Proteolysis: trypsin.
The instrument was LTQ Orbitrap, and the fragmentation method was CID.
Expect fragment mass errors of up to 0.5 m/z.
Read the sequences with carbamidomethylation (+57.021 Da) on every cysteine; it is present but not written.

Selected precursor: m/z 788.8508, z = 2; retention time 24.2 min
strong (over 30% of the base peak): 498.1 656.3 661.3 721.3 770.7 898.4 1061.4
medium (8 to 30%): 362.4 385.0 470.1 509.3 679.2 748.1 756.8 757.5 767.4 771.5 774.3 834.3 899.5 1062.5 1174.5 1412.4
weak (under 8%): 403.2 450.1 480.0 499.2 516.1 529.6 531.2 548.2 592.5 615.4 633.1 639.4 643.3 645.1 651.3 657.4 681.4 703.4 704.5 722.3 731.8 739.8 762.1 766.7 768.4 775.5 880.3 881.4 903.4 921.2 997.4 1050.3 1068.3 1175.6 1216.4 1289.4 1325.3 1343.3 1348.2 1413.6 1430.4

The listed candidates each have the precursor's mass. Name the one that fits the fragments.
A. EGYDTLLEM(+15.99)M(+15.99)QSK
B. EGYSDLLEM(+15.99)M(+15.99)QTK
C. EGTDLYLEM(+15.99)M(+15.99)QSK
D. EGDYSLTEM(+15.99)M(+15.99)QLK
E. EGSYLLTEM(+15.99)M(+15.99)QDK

The answer is EGTDLYLEM(+15.99)M(+15.99)QSK, option C. Matches (b and y ions) = 10 for A, 1 for B, 17 for C, 2 for D and 1 for E.

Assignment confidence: near certain, 99%
Peak identities: {"y3": 362.4, "b4-H2O": 385.0, "b4": 403.2, "b5-H2O": 498.1, "b5-H2O isotope": 499.2, "y4": 509.3, "b5": 516.1, "y8++": 531.2, "a6": 651.3, "y5": 656.3, "y5 isotope": 657.4, "b6-H2O": 661.3, "b6": 679.2, "y6-H2O": 767.4, "b7-H2O": 774.3, "b7-H2O isotope": 775.5, "y7-H2O": 880.3, "y7-NH3": 881.4, "y7": 898.4, "y7 isotope": 899.5, "b8-H2O": 903.4, "b9-H2O": 1050.3, "y8": 1061.4, "y8 isotope": 1062.5, "b9": 1068.3, "y9": 1174.5, "y9 isotope": 1175.6, "y10": 1289.4, "b11": 1343.3, "b12-H2O": 1412.4, "b12-NH3": 1413.6}